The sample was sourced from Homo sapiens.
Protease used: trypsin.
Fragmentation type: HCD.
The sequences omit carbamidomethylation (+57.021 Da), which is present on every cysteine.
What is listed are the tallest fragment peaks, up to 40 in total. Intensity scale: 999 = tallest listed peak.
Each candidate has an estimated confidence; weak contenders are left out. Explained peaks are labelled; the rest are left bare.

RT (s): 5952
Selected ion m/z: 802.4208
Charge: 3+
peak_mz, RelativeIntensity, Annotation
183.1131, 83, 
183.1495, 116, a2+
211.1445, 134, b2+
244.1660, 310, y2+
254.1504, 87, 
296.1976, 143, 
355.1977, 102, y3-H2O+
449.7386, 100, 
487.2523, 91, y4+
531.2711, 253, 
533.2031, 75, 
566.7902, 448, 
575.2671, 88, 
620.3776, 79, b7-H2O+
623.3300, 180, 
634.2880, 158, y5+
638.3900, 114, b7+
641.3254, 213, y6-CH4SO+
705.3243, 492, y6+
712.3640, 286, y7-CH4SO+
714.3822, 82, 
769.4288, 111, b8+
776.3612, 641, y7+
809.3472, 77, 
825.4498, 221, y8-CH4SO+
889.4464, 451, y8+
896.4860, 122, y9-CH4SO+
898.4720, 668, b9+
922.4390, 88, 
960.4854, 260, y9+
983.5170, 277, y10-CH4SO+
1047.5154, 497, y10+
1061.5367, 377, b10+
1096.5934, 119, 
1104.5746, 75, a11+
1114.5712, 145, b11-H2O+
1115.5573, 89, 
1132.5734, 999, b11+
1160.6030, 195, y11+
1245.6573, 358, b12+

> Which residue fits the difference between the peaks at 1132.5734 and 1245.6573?
The peaks are 113.0839 apart, matching leucine or isoleucine (L/I) with residue mass 113.0841.

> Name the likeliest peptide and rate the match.
- PLLGGSLMEYAILSAIAAM(ox)NEPK (prob. 0.99)

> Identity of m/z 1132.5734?
Ion: b11+. m/z: 1132.5734. Corresponds to the first 11 residues (PLLGGSLMEYA), charge 1+.

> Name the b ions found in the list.
b2, b7, b8, b9, b10, b11 and b12.

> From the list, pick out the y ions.
y2, y4, y5, y6, y7, y8, y9, y10 and y11.